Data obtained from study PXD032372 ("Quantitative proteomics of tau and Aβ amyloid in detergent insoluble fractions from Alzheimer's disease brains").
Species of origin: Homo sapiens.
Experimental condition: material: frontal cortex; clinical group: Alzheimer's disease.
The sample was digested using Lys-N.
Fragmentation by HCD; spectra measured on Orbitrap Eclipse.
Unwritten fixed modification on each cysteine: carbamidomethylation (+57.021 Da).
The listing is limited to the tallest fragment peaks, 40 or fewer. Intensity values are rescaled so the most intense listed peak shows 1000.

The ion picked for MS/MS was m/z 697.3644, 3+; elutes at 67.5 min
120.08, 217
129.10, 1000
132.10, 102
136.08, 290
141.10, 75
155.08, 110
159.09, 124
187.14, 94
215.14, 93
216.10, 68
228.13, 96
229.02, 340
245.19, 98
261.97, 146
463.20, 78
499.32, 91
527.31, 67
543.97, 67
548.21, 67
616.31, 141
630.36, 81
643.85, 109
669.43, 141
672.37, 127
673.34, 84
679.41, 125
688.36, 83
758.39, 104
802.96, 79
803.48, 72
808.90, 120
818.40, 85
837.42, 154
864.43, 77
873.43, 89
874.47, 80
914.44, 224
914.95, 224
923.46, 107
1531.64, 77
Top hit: KMIQDGKGDVTITNDGATIL
Conf.: strong, 90%
Modifications: none; Molecular formula: C88H152N24O32S; Calculated mass: 2089.0725 Da; Backbone bonds with an ion: 7 of 19; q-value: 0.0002; Protein: T-complex protein 1 subunit delta (CCT4, P50991); Residues: 59-78; Protein's organism: Homo sapiens
Interpreted peaks: 132.10 [y1], 245.19 [y2], 616.31 [b5], 643.85 [b12^2], 673.34 [b6], 808.90 [b15^2], 837.42 [b16^2], 864.43 [b17-17^2], 914.95 [b18-17^2], 923.46 [b18^2]